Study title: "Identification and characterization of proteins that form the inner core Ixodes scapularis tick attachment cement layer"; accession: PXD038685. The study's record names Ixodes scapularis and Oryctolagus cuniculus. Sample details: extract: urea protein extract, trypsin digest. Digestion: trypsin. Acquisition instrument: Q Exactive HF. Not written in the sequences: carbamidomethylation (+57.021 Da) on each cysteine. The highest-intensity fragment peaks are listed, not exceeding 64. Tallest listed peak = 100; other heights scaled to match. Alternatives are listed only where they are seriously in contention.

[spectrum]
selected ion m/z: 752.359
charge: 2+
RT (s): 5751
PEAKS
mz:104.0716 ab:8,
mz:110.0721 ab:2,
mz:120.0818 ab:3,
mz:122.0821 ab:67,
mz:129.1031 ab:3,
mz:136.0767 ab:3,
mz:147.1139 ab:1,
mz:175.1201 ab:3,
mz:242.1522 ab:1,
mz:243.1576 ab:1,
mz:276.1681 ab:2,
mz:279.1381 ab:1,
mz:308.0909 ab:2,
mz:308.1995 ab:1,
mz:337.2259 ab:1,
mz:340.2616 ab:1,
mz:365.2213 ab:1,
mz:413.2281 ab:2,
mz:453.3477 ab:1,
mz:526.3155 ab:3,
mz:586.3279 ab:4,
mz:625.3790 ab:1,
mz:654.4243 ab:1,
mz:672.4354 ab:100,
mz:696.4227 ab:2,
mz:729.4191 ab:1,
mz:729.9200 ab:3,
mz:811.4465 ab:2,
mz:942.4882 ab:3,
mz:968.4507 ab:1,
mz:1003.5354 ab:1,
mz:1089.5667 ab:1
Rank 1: DANNFMDAVLHTR (prob. 90%)
Chemical formula: C63H98N20O21S
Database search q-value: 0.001
Peptide ends: one end was not made by the enzyme
Assigned peaks: 110.0721 [imm. H] | 120.0818 [imm. F] | 175.1201 [y1+] | 276.1681 [y2+] | 413.2281 [y3+] | 526.3155 [y4+] | 625.3790 [y5+] | 696.4227 [y6+] | 811.4465 [y7+] | 942.4882 [y8+] | 1089.5667 [y9+]